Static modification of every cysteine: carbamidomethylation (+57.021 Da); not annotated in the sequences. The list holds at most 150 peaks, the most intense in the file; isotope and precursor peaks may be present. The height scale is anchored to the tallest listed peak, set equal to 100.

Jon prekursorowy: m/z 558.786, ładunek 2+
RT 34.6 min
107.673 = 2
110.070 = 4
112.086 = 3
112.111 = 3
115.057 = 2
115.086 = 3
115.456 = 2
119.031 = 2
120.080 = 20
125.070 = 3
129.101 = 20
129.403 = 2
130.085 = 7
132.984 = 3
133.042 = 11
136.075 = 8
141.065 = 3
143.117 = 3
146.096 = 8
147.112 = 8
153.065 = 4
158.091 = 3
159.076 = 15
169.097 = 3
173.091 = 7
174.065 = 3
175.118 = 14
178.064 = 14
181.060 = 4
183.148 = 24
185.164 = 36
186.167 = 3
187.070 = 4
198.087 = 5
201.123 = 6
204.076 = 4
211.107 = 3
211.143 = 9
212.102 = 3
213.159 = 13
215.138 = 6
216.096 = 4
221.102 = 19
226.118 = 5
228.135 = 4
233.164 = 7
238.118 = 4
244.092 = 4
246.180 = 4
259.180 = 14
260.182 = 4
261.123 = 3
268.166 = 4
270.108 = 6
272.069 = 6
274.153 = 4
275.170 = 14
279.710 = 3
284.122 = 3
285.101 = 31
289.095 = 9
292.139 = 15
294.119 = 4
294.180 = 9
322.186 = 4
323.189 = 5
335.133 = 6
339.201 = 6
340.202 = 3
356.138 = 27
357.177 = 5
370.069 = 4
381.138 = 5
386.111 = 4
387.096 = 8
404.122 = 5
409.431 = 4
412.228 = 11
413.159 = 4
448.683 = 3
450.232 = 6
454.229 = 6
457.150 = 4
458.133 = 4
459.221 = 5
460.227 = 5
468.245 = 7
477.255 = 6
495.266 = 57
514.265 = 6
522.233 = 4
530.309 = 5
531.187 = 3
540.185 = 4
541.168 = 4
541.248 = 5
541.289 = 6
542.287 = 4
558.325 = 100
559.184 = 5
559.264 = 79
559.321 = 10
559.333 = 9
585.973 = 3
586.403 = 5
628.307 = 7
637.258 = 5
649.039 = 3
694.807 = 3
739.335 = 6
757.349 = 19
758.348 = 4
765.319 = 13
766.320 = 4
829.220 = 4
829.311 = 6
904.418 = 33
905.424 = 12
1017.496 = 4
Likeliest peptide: VLFENGYFK (0.99)
PTMs: none
Monoisotopic mass: 1115.5651 Da
Cleavages seen: 7 of 8
Protein match: Anaerobic ribonucleoside-triphosphate reductase (Fjoh_4058, A5FCK4)
Location: 65-73
Protein's organism: Flavobacterium johnsoniae
Measured neutral mass: 1115.557 Da
Stretches of unproven order: G6-Y7
Assignments:
- 147.112: y1+
- 294.180: y2+
- 514.265: y4+
- 628.307: y5+
- 757.349: y6+
- 904.418: y7+
- 1017.496: y8+
- 213.159: b2+
- 129.101: y1-H2O+
- 130.085: y1-NH3+
- 739.335: y6-H2O+
- 185.164: a2+
- 335.133: int(NGY)
- 120.080: F immonium
- 136.075: Y immonium
- 186.167: a2+ M+1
- 758.348: y6+ M+1
- 905.424: y7+ M+1

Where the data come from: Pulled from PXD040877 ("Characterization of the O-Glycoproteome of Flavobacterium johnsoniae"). The sample originates from Flavobacterium johnsoniae UW101. Experimental condition: strain: UW101; material: soluble fraction; extract: SDS-PAGE gel bands, trypsin digest. The proteins had been digested by trypsin. Acquisition instrument: Orbitrap Fusion Lumos.